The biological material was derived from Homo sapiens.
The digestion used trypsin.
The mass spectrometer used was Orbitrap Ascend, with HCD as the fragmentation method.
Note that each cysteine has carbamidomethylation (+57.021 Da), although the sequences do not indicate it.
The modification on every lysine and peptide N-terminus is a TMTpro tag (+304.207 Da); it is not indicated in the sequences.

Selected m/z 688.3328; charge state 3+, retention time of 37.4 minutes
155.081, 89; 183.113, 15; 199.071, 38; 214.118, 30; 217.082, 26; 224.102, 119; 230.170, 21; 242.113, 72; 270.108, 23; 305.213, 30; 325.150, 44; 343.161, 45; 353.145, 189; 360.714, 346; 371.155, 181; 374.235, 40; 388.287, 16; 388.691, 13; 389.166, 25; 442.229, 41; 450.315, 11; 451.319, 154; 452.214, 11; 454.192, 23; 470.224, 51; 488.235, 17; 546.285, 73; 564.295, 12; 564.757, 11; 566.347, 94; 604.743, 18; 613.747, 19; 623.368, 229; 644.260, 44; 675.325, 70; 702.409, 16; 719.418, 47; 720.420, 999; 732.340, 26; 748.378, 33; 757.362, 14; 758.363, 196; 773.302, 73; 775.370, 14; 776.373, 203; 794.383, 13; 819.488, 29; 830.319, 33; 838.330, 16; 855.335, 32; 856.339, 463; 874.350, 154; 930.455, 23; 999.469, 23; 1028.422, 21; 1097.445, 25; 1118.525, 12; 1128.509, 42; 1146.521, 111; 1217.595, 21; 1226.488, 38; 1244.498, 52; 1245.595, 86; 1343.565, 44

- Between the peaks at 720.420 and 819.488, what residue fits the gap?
  Spacing 99.068 -> valine (V), residue mass 99.068.

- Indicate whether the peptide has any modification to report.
  Yes, list phosphorylation on S1.

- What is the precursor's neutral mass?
  2061.977 Da; that is (m/z − 1.00728) times 3.

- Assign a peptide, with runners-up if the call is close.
  * S[Phospho]GDETPGSEVPGDK | firm

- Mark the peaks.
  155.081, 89 internal-PG; 183.113, 15 ?; 199.071, 38 internal-SE-H2O; 214.118, 30 ?; 217.082, 26 internal-SE; 224.102, 119 internal-PGS-H2O; 230.170, 21 ?; 242.113, 72 internal-PGS; 270.108, 23 internal-PGD; 305.213, 30 whole tag; 325.150, 44 ?; 343.161, 45 internal-TPGS; 353.145, 189 ?; 360.714, 346 y4²⁺; 371.155, 181 internal-PGSE; 374.235, 40 ?; 388.287, 16 ?; 388.691, 13 ?; 389.166, 25 ?; 442.229, 41 ?; 450.315, 11 ?; 451.319, 154 y1; 452.214, 11 ?; 454.192, 23 ?; 470.224, 51 internal-PGSEV; 488.235, 17 ?; 546.285, 73 b3-H3PO4; 564.295, 12 ?; 564.757, 11 ?; 566.347, 94 y2; 604.743, 18 ?; 613.747, 19 ?; 623.368, 229 y3; 644.260, 44 b3; 675.325, 70 b4-H3PO4; 702.409, 16 y4-H2O; 719.418, 47 ?; 720.420, 999 y4; 732.340, 26 ?; 748.378, 33 ?; 757.362, 14 ?; 758.363, 196 ?; 773.302, 73 b4; 775.370, 14 ?; 776.373, 203 b5-H3PO4; 794.383, 13 ?; 819.488, 29 y5; 830.319, 33 ?; 838.330, 16 ?; 855.335, 32 ?; 856.339, 463 b5-H2O; 874.350, 154 b5; 930.455, 23 b7-H3PO4; 999.469, 23 ?; 1028.422, 21 b7; 1097.445, 25 b8-H2O; 1118.525, 12 ?; 1128.509, 42 ?; 1146.521, 111 b9-H3PO4; 1217.595, 21 ?; 1226.488, 38 b9-H2O; 1244.498, 52 b9; 1245.595, 86 b10-H3PO4; 1343.565, 44 b10

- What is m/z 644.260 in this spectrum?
  m/z 644.260 is identified as b3, representing the first 3 residues (SGD), charge 1+.

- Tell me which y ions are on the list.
  y1, y2, y3, y4 and y5.

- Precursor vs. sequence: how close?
  Error +0.6 ppm vs. calculated m/z 688.3324.